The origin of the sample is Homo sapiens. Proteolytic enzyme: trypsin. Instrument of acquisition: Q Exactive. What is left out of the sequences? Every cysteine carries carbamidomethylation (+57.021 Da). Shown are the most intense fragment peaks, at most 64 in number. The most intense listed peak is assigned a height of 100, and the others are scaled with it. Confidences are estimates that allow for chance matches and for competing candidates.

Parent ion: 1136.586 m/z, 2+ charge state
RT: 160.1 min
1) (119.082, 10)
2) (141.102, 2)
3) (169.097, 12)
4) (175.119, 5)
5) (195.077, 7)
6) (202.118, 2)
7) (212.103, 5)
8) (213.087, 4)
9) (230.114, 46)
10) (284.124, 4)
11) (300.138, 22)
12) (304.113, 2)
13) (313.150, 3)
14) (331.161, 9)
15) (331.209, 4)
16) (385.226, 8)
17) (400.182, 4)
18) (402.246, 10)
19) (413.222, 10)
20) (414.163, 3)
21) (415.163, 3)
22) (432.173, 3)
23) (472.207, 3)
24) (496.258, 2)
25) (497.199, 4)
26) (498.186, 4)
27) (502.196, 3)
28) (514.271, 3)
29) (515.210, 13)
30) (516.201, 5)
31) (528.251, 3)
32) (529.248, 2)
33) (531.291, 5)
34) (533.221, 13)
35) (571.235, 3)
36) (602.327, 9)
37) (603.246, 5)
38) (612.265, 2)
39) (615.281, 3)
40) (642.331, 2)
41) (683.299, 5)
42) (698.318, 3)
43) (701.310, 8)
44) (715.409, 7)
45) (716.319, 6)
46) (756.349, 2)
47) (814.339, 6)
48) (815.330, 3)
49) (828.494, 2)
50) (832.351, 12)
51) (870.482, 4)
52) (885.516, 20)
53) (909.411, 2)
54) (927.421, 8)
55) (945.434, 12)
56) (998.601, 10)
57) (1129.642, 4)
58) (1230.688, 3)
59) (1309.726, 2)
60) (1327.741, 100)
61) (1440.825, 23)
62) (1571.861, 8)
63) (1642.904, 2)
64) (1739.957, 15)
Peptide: TQTSDPAMLPTMIGLLAEAGVR [99%]
Modifications: none; Backbone bonds with an ion: 18 of 21; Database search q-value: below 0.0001; Observed mass: 2271.157 Da; Order not shown by the fragments: T1-Q2, S4-D5, G20-V21
Annotation: [(141.102, "internal PA-CO"), (169.097, "internal PA"), (175.119, "y1"), (202.118, "a2"), (212.103, "b2-H2O"), (213.087, "b2-NH3"), (230.114, "b2"), (284.124, "internal DPA"), (300.138, "internal PAM"), (304.113, "internal TSD"), (313.150, "b3-H2O"), (331.161, "b3"), (331.209, "y3"), (400.182, "b4-H2O"), (402.246, "y4"), (413.222, "internal PAML"), (415.163, "internal DPAM"), (432.173, "internal QTSD"), (515.210, "b5-H2O"), (531.291, "y5"), (533.221, "b5"), (602.327, "y6"), (612.265, "b6-H2O"), (683.299, "b7-H2O"), (701.310, "b7"), (715.409, "y7"), (814.339, "b8-H2O"), (815.330, "b8-NH3"), (828.494, "y8"), (832.351, "b8"), (870.482, "y17++"), (885.516, "y9"), (927.421, "b9-H2O"), (945.434, "b9"), (998.601, "y10"), (1129.642, "y11"), (1230.688, "y12"), (1309.726, "y13-H2O"), (1327.741, "y13"), (1440.825, "y14"), (1571.861, "y15"), (1642.904, "y16"), (1739.957, "y17")]